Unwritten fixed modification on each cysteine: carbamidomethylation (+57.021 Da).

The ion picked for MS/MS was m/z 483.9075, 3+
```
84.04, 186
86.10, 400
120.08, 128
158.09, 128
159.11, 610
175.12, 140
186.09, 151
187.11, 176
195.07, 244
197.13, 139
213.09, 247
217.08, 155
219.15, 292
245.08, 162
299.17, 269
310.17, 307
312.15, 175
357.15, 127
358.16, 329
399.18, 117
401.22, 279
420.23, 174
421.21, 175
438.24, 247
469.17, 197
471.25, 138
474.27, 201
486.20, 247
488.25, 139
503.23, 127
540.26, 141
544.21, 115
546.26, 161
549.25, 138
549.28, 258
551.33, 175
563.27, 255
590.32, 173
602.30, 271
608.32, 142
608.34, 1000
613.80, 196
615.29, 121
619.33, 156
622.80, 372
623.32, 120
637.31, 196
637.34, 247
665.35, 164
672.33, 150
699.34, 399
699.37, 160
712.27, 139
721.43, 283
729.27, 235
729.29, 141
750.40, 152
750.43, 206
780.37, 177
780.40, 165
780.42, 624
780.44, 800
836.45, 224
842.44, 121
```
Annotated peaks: 310.17: y2, 438.24: y3, 551.33: y4, 608.34: y5, 721.43: y6, 836.45: y7, 186.09: b2, 357.15: b4, 486.20: b5, 729.27: b7, 420.23: y3-H2O, 421.21: y3-NH3, 469.17: b5-NH3, 158.09: a2, 299.17: internal GIQ, 86.10: imm L/I
First choice: NAGNEQDLGIQYK (prob. 90%)
Elemental formula: C61H96N18O23; Error: +7.6 ppm; Explained intensity: 29%; Cleavages seen: 9 of 12; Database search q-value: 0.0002; Protein: Catenin alpha-1 (CTNNA1, P35221); Position in protein: 166-178; Taxon: Homo sapiens; Observed mass: 1448.701 Da; Residues whose order the peaks leave open: N1-A2, G3-N4, Y12-K13

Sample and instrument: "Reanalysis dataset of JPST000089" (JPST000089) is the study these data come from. Sampled organism(s): Homo sapiens. Fibroblast protein digest analysed without prefractionation on a 2 m monolithic silica C18 capillary column, TripleTOF 5600; searched with ProteinPilot, X!Tandem and Comet against UniProt/Swiss-Prot human, 1% FDR by target-decoy. Conditions of this sample: strain: TIG-120; material: dermal fibroblast cells. The proteins underwent trypsin digestion. Instrument of acquisition: TripleTOF 5600.